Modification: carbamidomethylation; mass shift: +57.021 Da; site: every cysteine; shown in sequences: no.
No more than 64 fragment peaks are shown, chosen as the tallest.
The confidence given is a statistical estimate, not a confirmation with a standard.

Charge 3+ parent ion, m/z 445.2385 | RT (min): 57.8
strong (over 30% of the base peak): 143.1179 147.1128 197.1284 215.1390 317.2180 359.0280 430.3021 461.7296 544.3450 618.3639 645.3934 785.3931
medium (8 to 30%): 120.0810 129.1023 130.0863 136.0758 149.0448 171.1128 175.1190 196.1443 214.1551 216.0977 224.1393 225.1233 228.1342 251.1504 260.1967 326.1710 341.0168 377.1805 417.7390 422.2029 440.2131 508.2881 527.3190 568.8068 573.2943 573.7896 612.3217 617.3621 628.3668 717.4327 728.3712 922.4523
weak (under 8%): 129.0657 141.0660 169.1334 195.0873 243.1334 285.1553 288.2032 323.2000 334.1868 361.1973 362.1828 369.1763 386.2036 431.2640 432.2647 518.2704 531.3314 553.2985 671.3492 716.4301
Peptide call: AVQLHGGYGYIR
Estimated probability: 0.99
Modified residues: none | Elemental formula: C61H92N18O16 | Calculated monoisotopic mass: 1332.6939 Da | Matched intensity: 29% | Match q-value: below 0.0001 | Neutral mass: 1332.694 Da
Fragment assignments:
136.08: Imm-Y
143.12: a_2
171.11: b_2
175.12: y_1
288.20: y_2
461.73: y_8(2+)
508.29: y_4
518.27: y_9(2+)
573.79: y_10-17(2+)
671.35: y_5
728.37: y_6
785.39: y_7
922.45: y_8

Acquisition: Sample conditions: organism: human gut microbiota; material: fecal microbes (stool). Enzyme: trypsin. Data were collected with HCD fragmentation on Orbitrap Fusion.